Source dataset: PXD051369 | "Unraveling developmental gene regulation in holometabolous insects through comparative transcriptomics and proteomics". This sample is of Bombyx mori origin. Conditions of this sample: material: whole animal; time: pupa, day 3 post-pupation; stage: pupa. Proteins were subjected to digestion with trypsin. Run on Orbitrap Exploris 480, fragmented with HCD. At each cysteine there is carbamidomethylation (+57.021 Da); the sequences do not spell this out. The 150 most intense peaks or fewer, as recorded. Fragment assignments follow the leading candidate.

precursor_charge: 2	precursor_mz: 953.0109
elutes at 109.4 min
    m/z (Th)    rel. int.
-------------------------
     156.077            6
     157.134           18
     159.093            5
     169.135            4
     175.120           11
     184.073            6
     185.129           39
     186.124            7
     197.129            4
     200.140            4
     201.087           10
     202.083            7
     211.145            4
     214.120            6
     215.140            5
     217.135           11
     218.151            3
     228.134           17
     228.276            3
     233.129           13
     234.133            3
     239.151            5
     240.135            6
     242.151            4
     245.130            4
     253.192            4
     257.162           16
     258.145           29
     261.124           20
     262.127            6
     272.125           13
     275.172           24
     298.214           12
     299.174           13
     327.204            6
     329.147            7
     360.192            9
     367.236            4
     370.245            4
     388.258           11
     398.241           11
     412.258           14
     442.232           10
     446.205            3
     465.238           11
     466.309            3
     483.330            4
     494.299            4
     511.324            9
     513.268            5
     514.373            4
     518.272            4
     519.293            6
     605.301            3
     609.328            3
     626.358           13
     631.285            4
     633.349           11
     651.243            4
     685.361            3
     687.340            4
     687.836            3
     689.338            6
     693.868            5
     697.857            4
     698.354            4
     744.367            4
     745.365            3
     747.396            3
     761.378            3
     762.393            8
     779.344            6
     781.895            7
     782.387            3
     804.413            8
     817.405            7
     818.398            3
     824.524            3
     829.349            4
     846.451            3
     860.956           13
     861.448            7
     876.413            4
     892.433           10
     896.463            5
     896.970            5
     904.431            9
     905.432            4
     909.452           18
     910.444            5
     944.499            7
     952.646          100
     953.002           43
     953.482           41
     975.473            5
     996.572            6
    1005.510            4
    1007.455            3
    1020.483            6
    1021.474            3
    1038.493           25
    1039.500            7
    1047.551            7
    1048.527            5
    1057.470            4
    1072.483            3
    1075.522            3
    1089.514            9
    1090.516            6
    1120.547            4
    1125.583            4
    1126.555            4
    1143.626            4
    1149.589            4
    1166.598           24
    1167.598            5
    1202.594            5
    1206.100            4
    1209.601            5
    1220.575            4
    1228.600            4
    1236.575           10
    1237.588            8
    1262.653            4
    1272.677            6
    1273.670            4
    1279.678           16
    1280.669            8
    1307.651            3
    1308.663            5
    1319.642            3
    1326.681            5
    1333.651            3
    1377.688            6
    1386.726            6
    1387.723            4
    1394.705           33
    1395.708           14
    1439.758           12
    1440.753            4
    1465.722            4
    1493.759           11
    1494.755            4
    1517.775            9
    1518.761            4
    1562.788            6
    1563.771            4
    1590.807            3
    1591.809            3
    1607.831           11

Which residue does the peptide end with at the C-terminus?
K = lysine.

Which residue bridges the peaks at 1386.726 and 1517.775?
A difference of 131.049 is observed; it matches methionine (M), residue mass 131.040.

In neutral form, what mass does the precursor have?
With 1.00728 as the proton mass, (m/z − 1.00728) × 2 = 1904.007 Da.

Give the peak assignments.
157.134: a_2
185.129: b_2
186.124: int(NV-CO)
200.140: int(LN-CO)
214.120: int(NV)
228.134: int(LN)
242.151: int(IQ)
257.162: y_2-H2O
258.145: y_2-NH3
275.172: y_2
298.214: b_3
299.174: int(ALN)
327.204: int(LNV)
329.147: int(NVD)
370.245: y_3-H2O
388.258: y_3
398.241: int(ALNV)
412.258: b_4
442.232: int(LNVD)
483.330: a_5
494.299: b_5-NH3
511.324: b_5
519.293: y_4
609.328: b_6-NH3
626.358: b_6
633.349: y_5
685.361: b_12-NH3++
689.338: y_11-NH3++
693.868: b_12++
697.857: y_11++
698.354: y_11++ 13C
744.367: y_6-H2O
745.365: y_6-H2O 13C
747.396: y_12++
762.393: y_6
804.413: y_13++
860.956: y_14++
892.433: y_7-NH3
896.463: y_15++
896.970: y_15++ 13C
909.452: y_7
944.499: p-NH3++
996.572: b_9
1020.483: y_8-H2O
1038.493: y_8
1039.500: y_8 13C
1143.626: b_10
1166.598: y_9
1167.598: y_9 13C
1262.653: y_10-NH3
1272.677: b_11
1273.670: b_11 13C
1279.678: y_10
1377.688: y_11-NH3
1386.726: b_12
1387.723: b_12 13C
1394.705: y_11
1395.708: y_11 13C
1493.759: y_12
1494.755: y_12 13C
1517.775: b_13
1590.807: y_13-NH3
1591.809: y_13-NH3 13C
1607.831: y_13

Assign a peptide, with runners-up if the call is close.
IALNVDLKEFENMIQK [0.99]

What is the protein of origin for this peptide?
N-acyl-aliphatic-L-amino acid amidohydrolase (Q2F5U1), residues 279 to 294; it is shared, with other genes numbering 3.

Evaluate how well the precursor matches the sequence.
Error -0.3 ppm vs. calculated m/z 953.0111.

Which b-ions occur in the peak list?
b2, b3, b4, b5, b6, b9, b10, b11, b12 and b13.